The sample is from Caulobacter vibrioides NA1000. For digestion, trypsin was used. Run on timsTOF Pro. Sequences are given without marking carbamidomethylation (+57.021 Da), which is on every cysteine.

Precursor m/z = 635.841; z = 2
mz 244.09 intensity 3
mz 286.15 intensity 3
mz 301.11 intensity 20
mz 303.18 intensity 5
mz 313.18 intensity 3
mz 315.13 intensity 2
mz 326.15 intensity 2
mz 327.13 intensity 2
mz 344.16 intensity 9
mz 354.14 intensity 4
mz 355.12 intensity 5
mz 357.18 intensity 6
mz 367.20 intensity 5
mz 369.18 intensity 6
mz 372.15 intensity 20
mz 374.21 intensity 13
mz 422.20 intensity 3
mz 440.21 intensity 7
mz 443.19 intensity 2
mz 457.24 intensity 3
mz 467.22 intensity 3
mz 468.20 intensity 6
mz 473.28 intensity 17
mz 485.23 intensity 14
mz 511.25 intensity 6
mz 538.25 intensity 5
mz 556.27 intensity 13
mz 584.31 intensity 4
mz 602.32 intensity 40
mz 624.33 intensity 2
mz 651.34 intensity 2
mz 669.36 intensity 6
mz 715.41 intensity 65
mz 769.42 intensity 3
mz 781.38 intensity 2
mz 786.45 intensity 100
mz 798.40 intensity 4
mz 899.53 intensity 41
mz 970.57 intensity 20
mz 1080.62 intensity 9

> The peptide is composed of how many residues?
The peptide has 12 residues.

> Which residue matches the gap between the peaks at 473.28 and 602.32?
Delta = 129.04; match: glutamate (E) (residue mass 129.04).

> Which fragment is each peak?
int DQ 244.09 | b(3) 301.11 | y(2) 303.18 | int QAL 313.18 | int DQA 315.13 | a(4) 344.16 | b(4)-H2O 354.14 | b(4)-NH3 355.12 | b(4) 372.15 | y(3) 374.21 | a(5) 457.24 | b(5)-H2O 467.22 | b(5)-NH3 468.20 | y(4) 473.28 | b(5) 485.23 | b(6) 556.27 | y(5)-H2O 584.31 | y(5) 602.32 | b(7)-H2O 651.34 | b(7) 669.36 | y(6) 715.41 | y(7)-NH3 769.42 | b(8)-NH3 781.38 | y(7) 786.45 | b(8) 798.40 | y(8) 899.53 | y(9) 970.57 | y(10)-H2O 1080.62

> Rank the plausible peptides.
GDQALALEVAQR, probability 99%

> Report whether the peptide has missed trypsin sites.
Missed cleavages: none.

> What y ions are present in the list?
y2, y3, y4, y5, y6, y7, y8 and y9.